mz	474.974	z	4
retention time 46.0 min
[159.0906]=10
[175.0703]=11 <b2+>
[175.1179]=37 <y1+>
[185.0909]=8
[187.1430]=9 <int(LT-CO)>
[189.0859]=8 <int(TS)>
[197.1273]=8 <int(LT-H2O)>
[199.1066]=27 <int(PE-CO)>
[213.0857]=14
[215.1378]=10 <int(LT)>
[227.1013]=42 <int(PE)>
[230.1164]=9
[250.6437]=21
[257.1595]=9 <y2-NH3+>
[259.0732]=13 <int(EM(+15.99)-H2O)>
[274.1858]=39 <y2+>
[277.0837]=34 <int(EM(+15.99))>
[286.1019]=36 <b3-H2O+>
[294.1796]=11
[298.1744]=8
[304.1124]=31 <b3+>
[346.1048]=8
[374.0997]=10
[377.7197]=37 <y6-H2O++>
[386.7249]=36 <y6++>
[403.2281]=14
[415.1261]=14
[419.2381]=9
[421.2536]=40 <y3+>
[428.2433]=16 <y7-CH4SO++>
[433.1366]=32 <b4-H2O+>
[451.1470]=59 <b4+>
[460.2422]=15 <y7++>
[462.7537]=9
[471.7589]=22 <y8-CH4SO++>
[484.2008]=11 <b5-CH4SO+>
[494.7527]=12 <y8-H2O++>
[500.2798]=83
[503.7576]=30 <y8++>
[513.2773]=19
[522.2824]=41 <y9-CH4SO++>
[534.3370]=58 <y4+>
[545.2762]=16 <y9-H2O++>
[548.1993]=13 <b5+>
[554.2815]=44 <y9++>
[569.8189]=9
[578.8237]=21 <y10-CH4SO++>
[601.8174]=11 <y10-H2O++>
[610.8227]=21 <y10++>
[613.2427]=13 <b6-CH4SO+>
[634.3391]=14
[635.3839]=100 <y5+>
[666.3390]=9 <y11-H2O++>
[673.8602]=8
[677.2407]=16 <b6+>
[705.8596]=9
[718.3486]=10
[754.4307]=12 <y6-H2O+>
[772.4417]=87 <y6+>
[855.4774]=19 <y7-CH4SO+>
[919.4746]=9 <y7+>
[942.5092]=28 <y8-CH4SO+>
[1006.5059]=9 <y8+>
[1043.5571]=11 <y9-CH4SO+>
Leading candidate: SSEM(+15.99)PELTSM(+15.99)HTLFVR - 0.99
PTMs: oxidation on M4 and oxidation on M10; Calculated mass: 1895.8757 Da; Intensity explained: 80%; Backbone bonds with an ion: 14 of 15; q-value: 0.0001; From protein: Myeloperoxidase (Mpo, P11247); Protein positions: 380-395; Stretches of unproven order: none

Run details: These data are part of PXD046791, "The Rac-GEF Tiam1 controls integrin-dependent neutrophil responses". The origin of the sample is Mus musculus. The sample: material: neutrophils; treatment: fMLP; bait GST-Rac1-G15A; extract: GST-Rac1-G15A pull-down, high-pH reversed-phase fractions. enzyme=trypsin. Fragmentation by HCD; spectra measured on Orbitrap Fusion Lumos.